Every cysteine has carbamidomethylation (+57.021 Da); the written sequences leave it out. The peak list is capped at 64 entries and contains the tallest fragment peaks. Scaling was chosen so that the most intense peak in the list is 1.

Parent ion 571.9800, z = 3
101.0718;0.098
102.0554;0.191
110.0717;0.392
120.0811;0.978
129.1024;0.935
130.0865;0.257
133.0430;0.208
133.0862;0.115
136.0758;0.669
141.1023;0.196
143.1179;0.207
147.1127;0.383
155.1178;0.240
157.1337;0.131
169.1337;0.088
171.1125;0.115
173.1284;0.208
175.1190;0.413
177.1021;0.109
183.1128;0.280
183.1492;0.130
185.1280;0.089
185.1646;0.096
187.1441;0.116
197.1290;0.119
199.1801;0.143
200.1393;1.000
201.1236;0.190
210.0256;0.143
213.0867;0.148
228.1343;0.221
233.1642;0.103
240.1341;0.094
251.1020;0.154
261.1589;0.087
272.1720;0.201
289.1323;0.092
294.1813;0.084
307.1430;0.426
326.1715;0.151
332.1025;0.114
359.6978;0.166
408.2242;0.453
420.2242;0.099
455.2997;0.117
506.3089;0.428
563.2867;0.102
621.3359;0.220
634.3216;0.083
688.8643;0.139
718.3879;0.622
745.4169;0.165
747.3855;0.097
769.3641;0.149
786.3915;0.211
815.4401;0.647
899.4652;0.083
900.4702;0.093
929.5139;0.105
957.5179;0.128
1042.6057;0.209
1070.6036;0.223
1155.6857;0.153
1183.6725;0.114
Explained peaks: 175.12 [y_1]; 506.31 [y_4]; 621.34 [y_5]; 718.39 [y_6]; 359.70 [y_6^2]; 815.44 [y_7]; 408.22 [y_7^2]; 455.30 [b_4]; 786.39 [b_7]; 769.36 [b_7-NH3]; 326.17 [internal PDL]; 332.10 [internal CGN]; 120.08 [immonium F]; 133.04 [immonium C(cam)]
ID: KNVLCGNIPPDLFAR
Confidence: 90%
Next best: nothing close
Modified residues: only the fixed ones | Elemental formula: C76H124N22O21S | Calculated monoisotopic mass: 1712.9032 Da | Intensity explained: 33% | Bond coverage: 7 of 14 | Protein match: Transcription elongation factor A protein 1 (TCEA1, P23193) | Location: 208-222 | Organism: Homo sapiens | Measured neutral mass: 1712.918 Da

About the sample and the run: Sampled organism(s): Homo sapiens. The sample: material: peripheral blood mononuclear cells; treatment: inflammatory stimulation plus dexamethasone; extract: cytoplasmic proteins. Cleavage enzyme: trypsin. Fragmentation | HCD.